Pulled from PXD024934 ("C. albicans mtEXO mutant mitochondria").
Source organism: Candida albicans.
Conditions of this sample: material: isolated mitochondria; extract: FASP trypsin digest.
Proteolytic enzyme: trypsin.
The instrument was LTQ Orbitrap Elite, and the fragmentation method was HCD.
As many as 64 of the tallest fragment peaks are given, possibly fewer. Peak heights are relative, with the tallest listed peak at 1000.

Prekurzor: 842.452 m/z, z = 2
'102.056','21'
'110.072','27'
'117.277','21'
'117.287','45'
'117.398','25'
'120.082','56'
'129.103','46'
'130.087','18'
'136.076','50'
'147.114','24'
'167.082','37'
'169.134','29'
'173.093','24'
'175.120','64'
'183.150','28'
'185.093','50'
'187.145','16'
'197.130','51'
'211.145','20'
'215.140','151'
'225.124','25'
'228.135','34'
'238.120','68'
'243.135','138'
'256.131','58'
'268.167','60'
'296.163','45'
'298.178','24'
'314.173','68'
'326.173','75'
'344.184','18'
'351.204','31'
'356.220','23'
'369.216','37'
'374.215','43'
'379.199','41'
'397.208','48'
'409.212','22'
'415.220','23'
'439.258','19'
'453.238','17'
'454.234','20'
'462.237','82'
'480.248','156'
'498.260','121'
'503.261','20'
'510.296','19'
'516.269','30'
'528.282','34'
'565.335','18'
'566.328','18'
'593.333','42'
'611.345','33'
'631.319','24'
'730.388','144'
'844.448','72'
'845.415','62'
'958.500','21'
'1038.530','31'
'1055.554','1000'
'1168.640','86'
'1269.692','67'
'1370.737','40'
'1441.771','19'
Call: ELATTIPLDVQEAQR (confidence 0.99)
Formula: C72H122N20O26
Bonds covered: 12 of 14
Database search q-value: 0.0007
Measured neutral mass: 1682.889 Da
Order taken from the database: E1-L2, A13-Q14
Interpreted peaks:
ion	m/z
y9	1055.554
a2	215.140
y6	730.388
b2	243.135
b5-H2O	498.260
y10	1168.640
internal PLD	326.173
b3	314.173
y11	1269.692
y1	175.120
y7	845.415
b4-H2O	397.208
b3-H2O	296.163
y3	374.215
y12	1370.737
y9++	528.282
internal VQ	228.135
b6-H2O	611.345
y9-NH3	1038.530
b5	516.269
internal IP-CO	183.150
b2-H2O	225.124
y5	631.319
internal AT	173.093
b4	415.220
y8	958.500
a1	102.056
y4	503.261
internal IP	211.145
internal IPLD	439.258
y13	1441.771